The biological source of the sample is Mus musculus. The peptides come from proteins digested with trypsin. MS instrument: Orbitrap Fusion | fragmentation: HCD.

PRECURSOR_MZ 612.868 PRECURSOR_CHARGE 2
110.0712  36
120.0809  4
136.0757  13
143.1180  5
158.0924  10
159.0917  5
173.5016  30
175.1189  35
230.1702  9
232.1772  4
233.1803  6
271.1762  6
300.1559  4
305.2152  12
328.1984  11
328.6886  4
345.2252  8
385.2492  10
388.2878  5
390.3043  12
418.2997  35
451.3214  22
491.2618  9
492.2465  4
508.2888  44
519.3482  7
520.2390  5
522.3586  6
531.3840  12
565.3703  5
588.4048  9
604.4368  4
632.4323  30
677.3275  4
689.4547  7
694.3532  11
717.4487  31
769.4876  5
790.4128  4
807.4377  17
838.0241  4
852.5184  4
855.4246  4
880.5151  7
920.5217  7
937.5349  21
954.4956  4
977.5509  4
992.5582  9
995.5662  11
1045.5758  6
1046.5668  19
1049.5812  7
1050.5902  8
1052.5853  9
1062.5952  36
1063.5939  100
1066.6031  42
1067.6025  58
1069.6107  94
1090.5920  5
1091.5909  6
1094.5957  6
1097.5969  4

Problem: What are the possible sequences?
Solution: (+304.21)-LIGEYGLR
Confidence: confident, 99%
Not ruled out: nothing close

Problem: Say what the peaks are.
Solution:
136.0757 → Y immonium
158.0924 → y1-NH3+
175.1189 → y1+
271.1762 → y2-NH3+
300.1559 → int IGE
305.2152 → cleaved tag
328.1984 → y3-NH3+
345.2252 → y3+
390.3043 → a1+
418.2997 → b1+
491.2618 → y4-NH3+
508.2888 → y4+
531.3840 → b2+
588.4048 → b3+
677.3275 → y6-NH3+
689.4547 → a4+
694.3532 → y6+
717.4487 → b4+
790.4128 → y7-NH3+
807.4377 → y7+
852.5184 → a5+
880.5151 → b5+
937.5349 → b6+

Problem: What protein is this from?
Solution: Small ribosomal subunit protein uS4 (Rps9, Q6ZWN5), residues 31 to 38.

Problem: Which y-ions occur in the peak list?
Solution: y1, y3, y4, y6 and y7.

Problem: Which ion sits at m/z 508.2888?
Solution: The peak at m/z 508.2888 belongs to y4+, i.e. the last 4 residues (YGLR), charge 1+.